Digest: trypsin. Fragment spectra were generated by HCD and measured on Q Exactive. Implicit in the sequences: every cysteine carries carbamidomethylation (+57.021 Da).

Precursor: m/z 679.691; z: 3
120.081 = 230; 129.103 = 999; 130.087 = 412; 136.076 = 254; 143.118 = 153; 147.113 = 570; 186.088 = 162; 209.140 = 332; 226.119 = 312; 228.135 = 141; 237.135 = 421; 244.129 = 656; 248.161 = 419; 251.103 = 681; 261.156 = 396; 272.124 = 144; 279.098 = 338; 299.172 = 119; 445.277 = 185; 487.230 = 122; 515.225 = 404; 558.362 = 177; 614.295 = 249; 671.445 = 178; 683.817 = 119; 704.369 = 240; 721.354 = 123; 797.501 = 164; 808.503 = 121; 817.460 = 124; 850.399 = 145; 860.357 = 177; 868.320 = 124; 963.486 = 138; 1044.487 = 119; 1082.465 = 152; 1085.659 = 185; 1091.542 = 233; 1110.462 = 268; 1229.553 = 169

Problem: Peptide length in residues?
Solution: 18 amino acid residues.

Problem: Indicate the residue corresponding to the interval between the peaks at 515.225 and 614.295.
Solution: Gap of 99.070 observed, consistent with residue mass 99.068 for valine (V).

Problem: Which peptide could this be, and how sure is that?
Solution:
1) DYVHVMDLANAHLLALNK | almost certain, 99%

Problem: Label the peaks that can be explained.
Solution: 129.103 [y1-H2O] | 130.087 [y1-NH3] | 136.076 [immonium Y] | 147.113 [y1] | 186.088 [AN internal] | 209.140 [VH-CO internal] | 228.135 [LN internal] | 237.135 [VH internal] | 244.129 [y2-NH3] | 251.103 [a2] | 261.156 [y2] | 279.098 [b2] | 299.172 [LAN internal] | 445.277 [y4] | 487.230 [b8²⁺] | 515.225 [b4] | 558.362 [y5] | 614.295 [b5] | 671.445 [y6] | 683.817 [b12²⁺] | 808.503 [y7] | 860.357 [b7] | 1044.487 [b9] | 1229.553 [b11]

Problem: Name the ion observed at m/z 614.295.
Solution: The peak at m/z 614.295 comes from b5, that is, the first 5 residues (DYVHV), charge 1+.

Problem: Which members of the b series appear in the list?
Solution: b2, b4, b5, b7, b8, b9, b11 and b12.

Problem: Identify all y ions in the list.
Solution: y1, y2, y4, y5, y6 and y7.

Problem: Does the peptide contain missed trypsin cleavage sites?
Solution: No, none.